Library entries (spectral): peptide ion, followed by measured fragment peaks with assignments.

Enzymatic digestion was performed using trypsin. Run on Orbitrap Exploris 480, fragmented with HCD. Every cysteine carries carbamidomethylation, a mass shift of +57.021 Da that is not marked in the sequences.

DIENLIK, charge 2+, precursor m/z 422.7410
peak(129.102, 5) (y1-H2O+)
peak(130.086, 7) (y1-NH3+)
peak(133.060, 1)
peak(141.102, 6)
peak(147.112, 13) (y1+)
peak(155.117, 1)
peak(156.102, 8)
peak(183.112, 5)
peak(184.096, 2)
peak(199.180, 1)
peak(200.139, 2) (internal-NL-CO)
peak(201.123, 100) (a2+)
peak(226.082, 3) (internal-EN-H2O)
peak(228.134, 3) (internal-NL)
peak(229.118, 6) (b2+)
peak(242.186, 1) (y2-H2O+)
peak(244.092, 16) (internal-EN)
peak(260.197, 11) (y2+)
peak(311.171, 3)
peak(329.181, 1)
peak(339.165, 7) (internal-IEN-H2O)
peak(341.218, 2) (internal-NLI)
peak(357.176, 20) (internal-IEN)
peak(373.280, 3) (y3+)
peak(442.265, 1)
peak(470.259, 2) (internal-IENL)
peak(470.297, 1) (y4-NH3+)
peak(472.203, 2) (b4+)
peak(487.323, 6) (y4+)
peak(585.285, 1) (b5+)
peak(598.354, 8) (y5-H2O+)
peak(599.349, 3)
peak(616.365, 35) (y5+)
peak(739.435, 1)
Est. probability: 99%

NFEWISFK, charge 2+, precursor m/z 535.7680
peak(120.081, 100) (imm(F))
peak(129.102, 23) (y1-H2O+)
peak(130.065, 18)
peak(147.113, 26) (y1+)
peak(157.012, 13)
peak(159.091, 24) (imm(W))
peak(163.075, 13)
peak(167.033, 53)
peak(175.087, 23)
peak(176.020, 15)
peak(178.053, 18)
peak(199.144, 12)
peak(206.213, 11)
peak(209.044, 14)
peak(217.084, 12)
peak(217.096, 20) (internal-SF-H2O)
peak(234.123, 66) (a2+)
peak(235.108, 13) (internal-SF)
peak(245.092, 19) (b2-NH3+)
peak(249.123, 13)
peak(262.119, 14) (b2+)
peak(263.138, 13)
peak(294.182, 22) (y2+)
peak(304.133, 16)
peak(319.806, 12)
peak(361.155, 12)
peak(381.212, 56) (y3+)
peak(494.298, 28) (y4+)
peak(590.677, 13)
peak(680.376, 41) (y5+)
peak(705.471, 13)
peak(791.406, 18) (y6-H2O+)
peak(809.418, 48) (y6+)
peak(966.476, 15)
Est. probability: 99%

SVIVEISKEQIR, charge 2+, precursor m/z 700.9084
peak(129.066, 8)
peak(129.102, 8)
peak(133.061, 79)
peak(159.113, 39) (a2+)
peak(175.119, 11) (y1+)
peak(178.053, 28)
peak(185.165, 13) (internal-VI-CO)
peak(187.071, 10)
peak(187.107, 57) (b2+)
peak(200.103, 5)
peak(200.139, 4)
peak(204.098, 15)
peak(210.025, 5)
peak(213.159, 13) (internal-VI)
peak(229.118, 7) (internal-VE)
peak(242.150, 4) (internal-QI)
peak(255.170, 6)
peak(261.120, 11)
peak(285.156, 5)
peak(300.191, 60) (b3+)
peak(332.156, 9)
peak(341.218, 17)
peak(342.201, 11) (internal-IVE)
peak(399.260, 14) (b4+)
peak(416.261, 9) (y3+)
peak(429.233, 4) (internal-VEIS)
peak(437.260, 8) (y7++)
peak(469.228, 4)
peak(469.720, 7)
peak(478.232, 19)
peak(487.225, 8)
peak(492.776, 9) (y8-H2O++)
peak(501.781, 19) (y8++)
peak(520.778, 11)
peak(525.768, 4)
peak(528.303, 13) (b5+)
peak(534.774, 16)
peak(545.303, 17) (y4+)
peak(547.784, 5)
peak(551.316, 40) (y9++)
peak(561.784, 5)
peak(570.294, 4)
peak(590.294, 7)
peak(598.803, 5)
peak(607.858, 40) (y10++)
peak(673.399, 17) (y5+)
peak(682.323, 5)
peak(756.400, 8)
peak(760.430, 75) (y6+)
peak(784.395, 8)
peak(841.413, 8)
peak(873.514, 54) (y7+)
peak(955.457, 37)
peak(984.547, 5) (y8-H2O+)
peak(1002.556, 100) (y8+)
peak(1040.545, 18)
peak(1068.543, 17)
peak(1101.624, 74) (y9+)
peak(1111.584, 15)
peak(1139.577, 24)
peak(1196.596, 16)
peak(1214.710, 27) (y10+)
peak(1239.639, 5)
peak(1267.643, 5)
Est. probability: 99%